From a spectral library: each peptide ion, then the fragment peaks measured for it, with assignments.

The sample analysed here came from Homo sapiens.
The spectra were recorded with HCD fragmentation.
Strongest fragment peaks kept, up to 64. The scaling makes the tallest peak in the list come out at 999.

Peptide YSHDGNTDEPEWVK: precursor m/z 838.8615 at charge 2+
129.103, 145 (y1-H2O)
130.065, 83
130.087, 71 (y1-NH3)
134.458, 39
136.076, 84 (imm(Y))
147.113, 381 (y1)
159.092, 422 (imm(W))
159.113, 141
175.118, 61
181.585, 46
187.108, 50
189.003, 48
200.141, 48
209.960, 44
220.634, 60
226.120, 77
227.103, 82 (internal EP)
244.166, 224
246.181, 287 (y2)
253.093, 233 (internal HD)
270.145, 82
284.125, 71
352.141, 117
370.151, 108 (b3-H2O)
388.162, 153 (b3)
413.180, 69 (internal PEW)
432.260, 354 (y3)
503.186, 147 (b4)
550.273, 322
610.288, 107
658.356, 640 (y5)
705.311, 224 (y12-NH3²⁺)
713.815, 999 (y12²⁺)
714.805, 233
757.333, 303 (y13²⁺)
785.338, 114
787.408, 279 (y6)
790.417, 250
800.422, 317
821.377, 142
829.868, 111 (prec-H2O²⁺)
830.360, 317 (prec-NH3²⁺)
887.447, 122
902.426, 98 (y7)
995.361, 140
1003.465, 118 (y8)
1019.366, 412 (b9)
1032.466, 101
1099.538, 269
1174.550, 345 (y10)
1175.532, 119
1245.458, 426 (b11)
1246.481, 120
1289.570, 581 (y11)
1432.582, 91
1470.925, 89
Estimated confidence: 99%

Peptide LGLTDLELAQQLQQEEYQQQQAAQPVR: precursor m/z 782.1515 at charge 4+
216.097, 47
226.118, 151
226.598, 28
229.118, 29
230.116, 29
239.112, 38
240.097, 124
241.082, 25
243.133, 32
257.123, 102
259.091, 53
263.138, 42
279.133, 999
292.129, 39
311.206, 30
313.187, 27 (internal LAQ)
315.168, 31
325.186, 111 (internal QPV)
368.155, 32
370.204, 28
371.240, 320 (y3)
372.237, 28
385.247, 29 (b4)
387.145, 26
493.220, 39
499.299, 48 (y4)
500.276, 46 (b5)
570.337, 193 (y5)
609.291, 32
628.340, 33
630.326, 36
630.820, 46
641.370, 317 (y6)
678.277, 30
683.372, 32
705.806, 60
711.306, 38
714.313, 56
724.388, 54 (b7-H2O)
729.319, 36
742.392, 121 (b7)
752.405, 39 (y7-NH3)
759.858, 44
769.426, 177 (y7)
772.867, 54
805.443, 129
826.399, 43
851.453, 49
855.475, 52 (b8)
897.477, 219 (y8)
926.519, 38 (b9)
950.501, 38
968.503, 53
979.465, 35
1025.540, 134 (y9)
1054.541, 39
1059.598, 42
1136.600, 59 (y10-NH3)
1137.597, 133
1138.615, 46
1153.598, 37 (y10)
1182.639, 49 (b11)
1316.665, 40 (y11)
1361.653, 34
Estimated confidence: 99%

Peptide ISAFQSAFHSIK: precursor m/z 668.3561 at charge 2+
101.071, 160 (imm(Q))
110.072, 586 (imm(H))
120.081, 609 (imm(F))
129.103, 259 (y1-H2O)
130.086, 127 (y1-NH3)
133.043, 133
136.076, 103
147.113, 269 (y1)
159.077, 88 (internal SA)
173.128, 186 (a2)
175.120, 184
183.113, 488 (b2-H2O)
191.118, 130 (internal AF-CO)
197.129, 237
201.124, 369 (b2)
209.140, 89
219.112, 97 (internal AF)
229.119, 188
235.108, 126
246.127, 999
254.150, 446 (b3-H2O)
272.161, 213 (b3)
274.122, 638
276.136, 169 (internal FQ)
289.161, 411
294.181, 127
347.228, 163 (y3)
387.205, 448
391.233, 108
404.188, 103
426.211, 126
450.734, 129 (y8-NH3²⁺)
458.245, 93
484.290, 178 (y4)
515.263, 95
529.276, 101 (b5-H2O)
532.779, 154 (y9²⁺)
548.797, 175
562.791, 100
563.288, 113
568.298, 160 (y10²⁺)
570.261, 103
588.273, 136
611.813, 203 (y11²⁺)
615.345, 226
631.354, 98 (y5)
672.402, 89
701.353, 231
702.381, 247
718.432, 104
772.393, 455 (y7-NH3)
789.426, 681 (y7)
843.425, 497
876.406, 290
899.472, 95 (y8-H2O)
900.457, 216 (y8-NH3)
917.488, 357 (y8)
956.515, 431
975.473, 123
1033.561, 90
1064.552, 261 (y9)
1135.587, 271 (y10)
1222.627, 183 (y11)
1223.613, 142
Estimated confidence: 99%